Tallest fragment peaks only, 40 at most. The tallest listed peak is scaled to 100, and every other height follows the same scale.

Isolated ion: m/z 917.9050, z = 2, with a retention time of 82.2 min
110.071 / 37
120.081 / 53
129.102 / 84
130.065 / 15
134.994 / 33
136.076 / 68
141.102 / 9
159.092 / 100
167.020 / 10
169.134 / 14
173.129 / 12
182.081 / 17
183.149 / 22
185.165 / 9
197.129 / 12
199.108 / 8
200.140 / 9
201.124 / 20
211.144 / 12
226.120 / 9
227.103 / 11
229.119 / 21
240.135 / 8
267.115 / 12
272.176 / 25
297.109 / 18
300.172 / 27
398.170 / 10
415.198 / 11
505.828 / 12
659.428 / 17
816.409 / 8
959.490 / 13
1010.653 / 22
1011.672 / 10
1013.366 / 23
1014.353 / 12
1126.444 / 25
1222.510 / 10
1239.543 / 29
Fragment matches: y1 (182.081) | y2 (297.109) | b8 (1013.366) | b9 (1126.444) | b10 (1239.543) | b10-NH3 (1222.510) | a2 (267.115) | WLD internal (415.198) | immonium Y (136.076) | immonium W (159.092)
Proposed sequence: YMEKCDENILWLDY
Chance of being right: 0.90
Theoretical neutral mass: 1833.7954 Da
Error: +0.0 ppm
Matched intensity: 36%
Bond coverage: 5 of 13
Protein: Pyruvate kinase PKM (PKM, P14618)
Protein's organism: Homo sapiens
Residues whose order the peaks leave open: Y1-N8, W11-L12

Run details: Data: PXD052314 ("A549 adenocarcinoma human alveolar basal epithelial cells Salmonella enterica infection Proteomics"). Organisms in this study: Escherichia coli and Homo sapiens. Data were acquired on peptides that had not been treated with a protease. Run on Orbitrap Exploris 480, fragmented with HCD.